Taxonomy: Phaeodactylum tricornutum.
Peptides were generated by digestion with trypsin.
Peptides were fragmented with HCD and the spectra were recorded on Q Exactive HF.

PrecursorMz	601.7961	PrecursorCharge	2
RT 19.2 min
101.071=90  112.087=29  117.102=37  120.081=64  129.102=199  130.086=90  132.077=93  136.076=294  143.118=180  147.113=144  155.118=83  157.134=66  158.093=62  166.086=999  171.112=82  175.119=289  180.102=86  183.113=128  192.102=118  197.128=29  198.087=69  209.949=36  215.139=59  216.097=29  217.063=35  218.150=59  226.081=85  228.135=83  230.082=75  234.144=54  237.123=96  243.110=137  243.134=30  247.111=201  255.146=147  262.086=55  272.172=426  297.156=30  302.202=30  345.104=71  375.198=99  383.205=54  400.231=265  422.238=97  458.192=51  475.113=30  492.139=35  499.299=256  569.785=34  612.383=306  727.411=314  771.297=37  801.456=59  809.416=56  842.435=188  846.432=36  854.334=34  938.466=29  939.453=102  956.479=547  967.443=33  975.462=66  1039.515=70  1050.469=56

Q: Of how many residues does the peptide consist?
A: 10 residues long.

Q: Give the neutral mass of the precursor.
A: M = (m/z − 1.00728) × 2 = 1201.578 Da.

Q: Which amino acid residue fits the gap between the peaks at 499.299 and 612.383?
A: That is a gap of 113.084, so it matches leucine or isoleucine (L/I) (residue mass 113.084).

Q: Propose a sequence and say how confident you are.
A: VM(ox)NDDLVQPR - 99%

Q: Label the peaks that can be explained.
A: y8+ (956.479); y2+ (272.172); y6+ (727.411); y5+ (612.383); y1+ (175.119); y3+ (400.231); y4+ (499.299); b2+ (247.111); y7+ (842.435); y2-NH3+ (255.146); b2-CH4SO+ (183.113); y8-NH3+ (939.453); immonium Q (101.071); VQ internal (228.135); NDD internal (345.104); y9-CH4SO+ (1039.515); y1-NH3+ (158.093); M(ox)N internal (262.086); y3-NH3+ (383.205); NDDL internal (458.192); M(ox)NDD internal (492.139); b3-CH4SO+ (297.156); y8-H2O+ (938.466); immonium R-NH3 (112.087)

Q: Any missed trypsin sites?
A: Count: 0.

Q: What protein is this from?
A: Pirin (PTTT1_LOCUS9913, A0A8J9T0R1), residues 65 to 74.

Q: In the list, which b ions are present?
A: b2.

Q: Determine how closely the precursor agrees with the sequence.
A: The theoretical m/z is 601.7953, which gives an error of +1.3 ppm.